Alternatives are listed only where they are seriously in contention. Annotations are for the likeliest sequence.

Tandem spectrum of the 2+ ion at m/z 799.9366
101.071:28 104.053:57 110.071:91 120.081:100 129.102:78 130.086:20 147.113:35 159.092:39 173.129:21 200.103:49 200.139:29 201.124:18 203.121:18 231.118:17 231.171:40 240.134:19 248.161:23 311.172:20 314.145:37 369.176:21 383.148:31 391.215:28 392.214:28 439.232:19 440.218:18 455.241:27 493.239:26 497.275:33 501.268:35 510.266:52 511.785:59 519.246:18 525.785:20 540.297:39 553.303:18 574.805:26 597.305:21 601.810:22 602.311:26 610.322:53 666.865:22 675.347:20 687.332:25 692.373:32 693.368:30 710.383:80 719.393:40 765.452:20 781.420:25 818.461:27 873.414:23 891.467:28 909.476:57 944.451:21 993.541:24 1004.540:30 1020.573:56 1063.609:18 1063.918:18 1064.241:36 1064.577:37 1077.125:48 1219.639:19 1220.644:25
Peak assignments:
710.383 → b7
104.053 → imm. M
909.476 → b9
510.266 → b5
200.103 → b2
231.171 → y2
314.145 → b3
692.373 → b7-H2O
891.467 → b9-H2O
101.071 → a1
493.239 → b5-NH3
1220.644 → b13-H2O isotope
781.420 → b8
597.305 → b6
311.172 → int(NPV)
1219.639 → b13-H2O
Assignment: QANPVSIAQLGSAMVL [99%]
Molecular formula: C69H119N19O22S; Theoretical neutral mass: 1597.8498 Da; Mass error: +5.5 ppm; Explained intensity: 28%; From protein: Beta-lactamase domain protein (Amuc_0238, B2UMD2); Location: 453-468; Observed mass: 1597.859 Da; Residues the ladder does not order: Q1-A2, P4-V5, L10-M14, V15-L16
Likely interfering peptide: GELEKGMSPMAVLLAWGEPEQK, charge 3, m/z 800.73; its peaks: y1 147.113, y4 501.268, y6 687.332, y7 873.414, y8 944.451

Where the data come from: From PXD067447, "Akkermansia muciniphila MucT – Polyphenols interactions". The specimen is from Akkermansia muciniphila ATCC BAA-835. The sample: strain: MucT (ATCC BAA-835); material: cells; medium: basal medium; treatment: vehicle control; time: 21 h. Proteolytic enzyme: trypsin. Instrument used: Orbitrap Exploris 480. Fragmentation used: HCD.